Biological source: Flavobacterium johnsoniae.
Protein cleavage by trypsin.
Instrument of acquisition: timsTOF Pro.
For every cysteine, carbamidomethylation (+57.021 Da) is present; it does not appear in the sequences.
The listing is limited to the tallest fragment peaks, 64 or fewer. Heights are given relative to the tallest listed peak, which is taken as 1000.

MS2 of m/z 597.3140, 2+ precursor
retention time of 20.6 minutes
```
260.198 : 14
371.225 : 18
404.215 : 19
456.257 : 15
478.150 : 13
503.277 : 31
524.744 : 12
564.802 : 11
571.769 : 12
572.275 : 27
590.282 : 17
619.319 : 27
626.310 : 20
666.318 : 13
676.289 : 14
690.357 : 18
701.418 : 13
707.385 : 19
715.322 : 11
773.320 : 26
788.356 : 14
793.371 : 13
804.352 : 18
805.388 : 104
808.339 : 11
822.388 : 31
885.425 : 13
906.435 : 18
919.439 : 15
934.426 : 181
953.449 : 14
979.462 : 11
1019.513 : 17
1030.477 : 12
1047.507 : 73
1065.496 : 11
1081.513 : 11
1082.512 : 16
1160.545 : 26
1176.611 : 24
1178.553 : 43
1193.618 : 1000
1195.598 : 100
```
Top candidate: RLGEYADEIK (confident, 99%)
Chemical formula: C52H84N14O18 | Calculated monoisotopic mass: 1192.6088 Da | Bond coverage: 6 of 9 | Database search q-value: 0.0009 | Taxon: Flavobacterium johnsoniae | Observed mass: 1192.613 Da | Order not fixed by the main ion series: R1-E4
Fragment annotation:
y_2	260.198
b_4	456.257
b_5	619.319
b_6	690.357
b_7	805.388
b_8	934.426
b_9	1047.507
y_3-H2O	371.225
y_9-H2O	1019.513
b_7-NH3	788.356
b_9-NH3	1030.477
a_8	906.435
parent	1193.618